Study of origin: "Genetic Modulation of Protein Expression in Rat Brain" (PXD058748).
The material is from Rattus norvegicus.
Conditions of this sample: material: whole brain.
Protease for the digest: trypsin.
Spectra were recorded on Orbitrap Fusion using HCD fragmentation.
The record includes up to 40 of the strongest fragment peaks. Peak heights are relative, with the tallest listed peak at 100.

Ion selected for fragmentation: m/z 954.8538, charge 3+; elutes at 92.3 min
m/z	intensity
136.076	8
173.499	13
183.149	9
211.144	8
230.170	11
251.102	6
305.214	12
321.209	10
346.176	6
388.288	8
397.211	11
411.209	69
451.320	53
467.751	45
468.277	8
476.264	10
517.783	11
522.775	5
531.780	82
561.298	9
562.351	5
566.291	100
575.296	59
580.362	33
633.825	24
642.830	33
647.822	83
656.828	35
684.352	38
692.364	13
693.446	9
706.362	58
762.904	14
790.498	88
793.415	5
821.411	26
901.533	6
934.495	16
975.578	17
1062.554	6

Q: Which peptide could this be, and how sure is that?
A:
- (tmtpro)-YTDHLQSYVIYSLGQPLEK(tmtpro) 99%

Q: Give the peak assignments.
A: {"b7-H2O++": 566.29, "y4+": 790.50, "b8-H2O++": 647.82, "b6++": 531.78, "b4++": 411.21, "b7++": 575.30, "b9++": 706.36, "y1+": 451.32, "b5++": 467.75, "b3+": 684.35, "b8++": 656.83, "y2+": 580.36, "b4+": 821.41, "y6+": 975.58, "b5+": 934.50, "b10++": 762.90, "whole tag": 305.21, "y3+": 693.45, "int(PL-CO)": 183.15, "immonium Y": 136.08, "b1+": 468.28, "int(PL)": 211.14, "b6+": 1062.55, "int(SY)": 251.10, "y5-NH3+": 901.53, "y2-H2O+": 562.35, "a4+": 793.42, "b6-H2O++": 522.78}

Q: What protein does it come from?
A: Exocyst complex component 1 (Exoc1, A0A8I5ZLJ5), residues 784 to 802.

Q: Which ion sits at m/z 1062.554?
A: That's b6+ at m/z 1062.554, in other words the first 6 residues (YTDHLQ), charge 1+.

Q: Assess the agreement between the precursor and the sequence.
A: Theoretical m/z = 954.8560, thus error = -2.3 ppm.

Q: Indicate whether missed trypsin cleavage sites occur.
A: There are none.